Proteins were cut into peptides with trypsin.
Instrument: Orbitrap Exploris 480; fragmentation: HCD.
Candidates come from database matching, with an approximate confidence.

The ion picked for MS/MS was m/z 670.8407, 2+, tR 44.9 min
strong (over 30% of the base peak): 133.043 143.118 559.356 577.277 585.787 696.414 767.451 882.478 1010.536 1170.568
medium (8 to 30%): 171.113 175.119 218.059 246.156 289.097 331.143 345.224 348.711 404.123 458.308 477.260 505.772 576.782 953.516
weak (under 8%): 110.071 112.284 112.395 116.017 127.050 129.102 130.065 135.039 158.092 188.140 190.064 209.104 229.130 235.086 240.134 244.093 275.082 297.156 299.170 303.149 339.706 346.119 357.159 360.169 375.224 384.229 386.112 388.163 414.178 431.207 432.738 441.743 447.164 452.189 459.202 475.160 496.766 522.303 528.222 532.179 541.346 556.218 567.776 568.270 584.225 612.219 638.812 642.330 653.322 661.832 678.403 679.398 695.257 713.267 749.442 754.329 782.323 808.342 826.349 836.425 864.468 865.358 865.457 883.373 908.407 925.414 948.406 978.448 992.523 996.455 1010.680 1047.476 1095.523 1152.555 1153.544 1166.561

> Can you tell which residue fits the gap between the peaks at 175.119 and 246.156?
Observed difference: 71.037. Matching residue: alanine (A). Residue mass: 71.037.

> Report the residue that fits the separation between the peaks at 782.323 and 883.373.
The gap is 101.050, which matches threonine (T), residue mass 101.048.

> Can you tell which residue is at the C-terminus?
Arginine, symbol R.

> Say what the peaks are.
| m/z | ion |
|---|---|
| 175.12 | y1 |
| 246.16 | y2 |
| 345.22 | y3 |
| 458.31 | y4 |
| 559.36 | y5 |
| 696.41 | y6 |
| 348.71 | y6++ |
| 767.45 | y7 |
| 384.23 | y7++ |
| 882.48 | y8 |
| 441.74 | y8++ |
| 953.52 | y9 |
| 477.26 | y9++ |
| 1010.54 | y10 |
| 505.77 | y10++ |
| 1170.57 | y11 |
| 585.79 | y11++ |
| 642.33 | y12++ |
| 171.11 | b2 |
| 331.14 | b3 |
| 388.16 | b4 |
| 459.20 | b5 |
| 782.32 | b8 |
| 883.37 | b9 |
| 996.46 | b10 |
| 1095.52 | b11 |
| 1166.56 | b12 |
| 158.09 | y1-NH3 |
| 229.13 | y2-NH3 |
| 541.35 | y5-H2O |
| 678.40 | y6-H2O |
| 339.71 | y6-H2O++ |
| 749.44 | y7-H2O |
| 375.22 | y7-H2O++ |
| 864.47 | y8-H2O |
| 865.46 | y8-NH3 |
| 432.74 | y8-H2O++ |
| 992.52 | y10-H2O |
| 496.77 | y10-H2O++ |
| 1152.56 | y11-H2O |
| 1153.54 | y11-NH3 |
| 576.78 | y11-H2O++ |
| 577.28 | y11-NH3++ |
| 556.22 | b6-H2O |
| 865.36 | b9-H2O |
| 978.45 | b10-H2O |
| 143.12 | a2 |
| 303.15 | a3 |
| 360.17 | a4 |
| 431.21 | a5 |
| 754.33 | a8 |
| 661.83 | precursor-H2O++ |
| 190.06 | internal-C(cam)G-CO |
| 209.10 | internal-AH |
| 218.06 | internal-C(cam)G |
| 244.09 | internal-GAD |
| 289.10 | internal-C(cam)GA |
| 404.12 | internal-C(cam)GAD |
| 110.07 | imm. H |
| 133.04 | imm. C(cam) |

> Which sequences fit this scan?
GIC(cam)GADAHTIVAR
ID confidence: 99%

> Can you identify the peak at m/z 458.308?
The peak at m/z 458.308 comes from y4, that is, the last 4 residues (IVAR), charge 1+.

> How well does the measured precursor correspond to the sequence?
Theoretical m/z = 670.8406, thus error = +0.1 ppm.

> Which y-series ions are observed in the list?
y1, y2, y3, y4, y5, y6, y7, y8, y9, y10, y11 and y12.

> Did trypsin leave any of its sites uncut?
It has none.